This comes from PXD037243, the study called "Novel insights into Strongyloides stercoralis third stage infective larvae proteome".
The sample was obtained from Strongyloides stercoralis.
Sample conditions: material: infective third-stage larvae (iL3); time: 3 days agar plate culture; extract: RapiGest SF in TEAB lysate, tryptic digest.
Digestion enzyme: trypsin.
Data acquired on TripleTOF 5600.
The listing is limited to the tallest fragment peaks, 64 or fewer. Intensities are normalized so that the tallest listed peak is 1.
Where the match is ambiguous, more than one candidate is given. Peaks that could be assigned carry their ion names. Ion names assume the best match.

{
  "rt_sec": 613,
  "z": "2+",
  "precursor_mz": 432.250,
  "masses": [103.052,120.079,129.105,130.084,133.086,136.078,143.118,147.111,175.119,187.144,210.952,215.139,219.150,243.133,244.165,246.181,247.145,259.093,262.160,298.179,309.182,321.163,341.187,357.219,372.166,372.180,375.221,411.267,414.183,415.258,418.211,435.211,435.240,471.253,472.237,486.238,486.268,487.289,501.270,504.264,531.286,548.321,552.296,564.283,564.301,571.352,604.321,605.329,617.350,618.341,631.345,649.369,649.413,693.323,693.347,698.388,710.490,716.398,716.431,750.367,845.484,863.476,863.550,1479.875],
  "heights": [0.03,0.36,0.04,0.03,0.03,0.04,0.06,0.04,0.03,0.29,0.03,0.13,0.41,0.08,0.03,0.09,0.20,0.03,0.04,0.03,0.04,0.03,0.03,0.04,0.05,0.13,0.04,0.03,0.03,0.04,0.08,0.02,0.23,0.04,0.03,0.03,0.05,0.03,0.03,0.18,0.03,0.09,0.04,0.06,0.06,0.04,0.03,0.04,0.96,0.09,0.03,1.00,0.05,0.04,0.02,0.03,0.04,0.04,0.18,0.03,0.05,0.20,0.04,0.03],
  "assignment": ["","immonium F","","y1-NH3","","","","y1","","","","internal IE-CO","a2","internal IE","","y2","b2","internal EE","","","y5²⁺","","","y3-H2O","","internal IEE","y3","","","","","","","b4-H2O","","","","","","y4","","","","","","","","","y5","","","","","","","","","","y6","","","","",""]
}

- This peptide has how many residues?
  It has 7 residues.

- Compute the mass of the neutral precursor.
  The m/z less the proton mass (1.00728), all multiplied by 2, is 862.485 Da.

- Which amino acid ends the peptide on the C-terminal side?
  Lysine, i.e. K.

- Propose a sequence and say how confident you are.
  FVIEEVK - 99%

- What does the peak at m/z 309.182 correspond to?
  The peak at m/z 309.182 is the ion y5²⁺, which here means the last 5 residues (IEEVK), charge 2+.

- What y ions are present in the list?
  y1, y2, y3, y4, y5 and y6.

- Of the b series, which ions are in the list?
  b2.

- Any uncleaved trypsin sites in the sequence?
  Count: 0.